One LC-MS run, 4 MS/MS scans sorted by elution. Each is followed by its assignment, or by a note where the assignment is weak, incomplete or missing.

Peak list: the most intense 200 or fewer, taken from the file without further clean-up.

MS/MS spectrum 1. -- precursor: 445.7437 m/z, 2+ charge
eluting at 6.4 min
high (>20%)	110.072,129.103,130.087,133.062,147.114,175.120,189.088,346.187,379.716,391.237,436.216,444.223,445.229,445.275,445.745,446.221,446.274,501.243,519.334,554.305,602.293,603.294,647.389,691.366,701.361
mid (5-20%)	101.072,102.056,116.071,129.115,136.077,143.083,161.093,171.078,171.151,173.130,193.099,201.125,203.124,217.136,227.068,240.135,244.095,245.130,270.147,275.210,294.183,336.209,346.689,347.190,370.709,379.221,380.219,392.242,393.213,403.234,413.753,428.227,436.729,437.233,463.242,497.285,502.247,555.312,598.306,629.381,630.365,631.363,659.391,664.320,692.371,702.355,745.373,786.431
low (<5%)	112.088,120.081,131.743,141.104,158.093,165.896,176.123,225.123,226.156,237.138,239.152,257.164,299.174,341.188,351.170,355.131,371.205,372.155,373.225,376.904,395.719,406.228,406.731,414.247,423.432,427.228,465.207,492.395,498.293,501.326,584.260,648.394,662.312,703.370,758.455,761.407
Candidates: {"DQQKPFK": "90%"}
Modifications: none
Mass error: +7.9 ppm
Explained intensity: 28%
Explained peaks:
mz,ion
129.10,y1-H2O+
445.75,parent++
391.24,y3+
147.11,y1+
379.72,y6-NH3++
647.39,y5+
130.09,y1-NH3+
519.33,y4+
244.10,b2+
630.37,y5-NH3+
101.07,imm(Q)
294.18,y2+
227.07,b2-NH3+
380.22,y6-NH3++ 13C
392.24,y3+ 13C
631.36,y5-NH3+ 13C
355.13,b3-NH3+
120.08,imm(F)
373.23,y3-H2O+
372.16,b3+
501.33,y4-H2O+
648.39,y5+ 13C

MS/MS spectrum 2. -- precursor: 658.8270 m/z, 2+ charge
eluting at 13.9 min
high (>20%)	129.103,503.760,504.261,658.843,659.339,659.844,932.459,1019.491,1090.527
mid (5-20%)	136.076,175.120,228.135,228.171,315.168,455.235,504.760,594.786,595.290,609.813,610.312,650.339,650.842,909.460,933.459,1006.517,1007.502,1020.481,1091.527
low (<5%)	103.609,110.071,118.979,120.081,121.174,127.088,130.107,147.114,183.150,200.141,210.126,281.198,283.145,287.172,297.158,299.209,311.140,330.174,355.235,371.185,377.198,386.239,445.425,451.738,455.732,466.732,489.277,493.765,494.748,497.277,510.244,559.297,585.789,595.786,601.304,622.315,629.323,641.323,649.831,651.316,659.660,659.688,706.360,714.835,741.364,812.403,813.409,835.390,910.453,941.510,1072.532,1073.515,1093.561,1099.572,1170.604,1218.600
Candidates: {"FYPPAHDNLSR": "90%"}
Modifications: none
Mass error: +6.5 ppm
Explained intensity: 21%
Explained peaks:
mz,ion
503.76,y9++
504.26,y9++ 13C
315.17,internal-NLS
909.46,y8+
455.24,y8++
1006.52,y9+
504.76,y9++ 13C2
175.12,y1+
136.08,imm(Y)
283.15,a2+
120.08,imm(F)
649.83,parent-H2O++
297.16,internal-NLS-H2O
812.40,y7+
489.28,y4+
494.75,y9-H2O++
371.19,y6++
813.41,y7+ 13C
110.07,imm(H)
741.36,y6+
311.14,b2+

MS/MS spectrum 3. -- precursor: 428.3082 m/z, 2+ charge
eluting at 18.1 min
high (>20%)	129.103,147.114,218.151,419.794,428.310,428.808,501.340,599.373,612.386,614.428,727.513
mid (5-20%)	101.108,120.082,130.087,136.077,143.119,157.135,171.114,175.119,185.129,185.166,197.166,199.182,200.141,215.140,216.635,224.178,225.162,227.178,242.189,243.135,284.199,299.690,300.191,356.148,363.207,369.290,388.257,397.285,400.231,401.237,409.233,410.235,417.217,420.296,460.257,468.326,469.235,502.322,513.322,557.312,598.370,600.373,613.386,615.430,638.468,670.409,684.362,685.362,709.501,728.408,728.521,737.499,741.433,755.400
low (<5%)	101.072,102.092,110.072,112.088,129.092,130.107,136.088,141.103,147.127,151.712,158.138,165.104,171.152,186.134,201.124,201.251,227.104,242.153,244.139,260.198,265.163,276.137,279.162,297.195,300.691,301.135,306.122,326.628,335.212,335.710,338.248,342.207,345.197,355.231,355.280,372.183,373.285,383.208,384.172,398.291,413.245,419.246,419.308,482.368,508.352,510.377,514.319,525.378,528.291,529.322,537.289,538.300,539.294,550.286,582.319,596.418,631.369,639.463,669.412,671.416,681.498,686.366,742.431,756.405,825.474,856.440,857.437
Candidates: {"KLLLGIAK": "98%"}
Modifications: none
Mass error: +7.6 ppm
Explained intensity: 47%
Explained peaks:
mz,ion
129.10,y1-H2O+
614.43,y6+
727.51,y7+
428.31,parent++
419.79,parent-NH3++
147.11,y1+
501.34,y5+
428.81,parent++ 13C
218.15,y2+
615.43,y6+ 13C
388.26,y4+
420.30,parent-NH3++ 13C
728.52,y7+ 13C
130.09,y1-NH3+
284.20,internal-LLG
397.29,internal-LLLG
638.47,b6+
225.16,b2-NH3+
709.50,b7+
101.11,a1+
224.18,b2-H2O+
242.19,b2+
508.35,b5-NH3+
525.38,b5+
201.12,y2-NH3+
130.11,y1-H2O+ 13C
242.15,internal-GIA
398.29,internal-LLLG 13C
338.25,b3-NH3+
Further peaks fit a co-eluting peptide: AKYPPPEELIK/3 at m/z 428.91, with b2+ 200.14, y2+ 260.20, b3+ 363.21, y3+ 373.29, b4+ 460.26, b5+ 557.31, y5+ 631.37, y7+ 825.47

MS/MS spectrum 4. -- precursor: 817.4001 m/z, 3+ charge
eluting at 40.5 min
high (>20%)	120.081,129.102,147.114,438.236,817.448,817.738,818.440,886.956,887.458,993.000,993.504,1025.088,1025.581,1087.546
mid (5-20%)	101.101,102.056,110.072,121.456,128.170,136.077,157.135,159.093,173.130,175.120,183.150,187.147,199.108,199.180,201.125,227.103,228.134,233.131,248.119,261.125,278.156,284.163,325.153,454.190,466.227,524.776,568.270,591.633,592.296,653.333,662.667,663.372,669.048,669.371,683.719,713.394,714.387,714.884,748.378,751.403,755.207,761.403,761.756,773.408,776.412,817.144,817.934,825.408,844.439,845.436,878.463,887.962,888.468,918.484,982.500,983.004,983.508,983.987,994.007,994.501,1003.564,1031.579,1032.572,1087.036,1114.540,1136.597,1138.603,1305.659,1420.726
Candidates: unidentified

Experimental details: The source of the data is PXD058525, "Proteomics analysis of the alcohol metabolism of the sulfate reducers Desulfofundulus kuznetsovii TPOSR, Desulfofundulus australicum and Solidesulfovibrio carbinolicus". Sample details: material: cells; genotype: wild type; treatment: electron donor: ethanol; dose: 20 mM; medium: sulfate basal medium with cobalt and vitamin B12; time: mid-exponential phase. The digesting enzyme was trypsin. Instrument used: Orbitrap Exploris 480. Fragmentation used: HCD.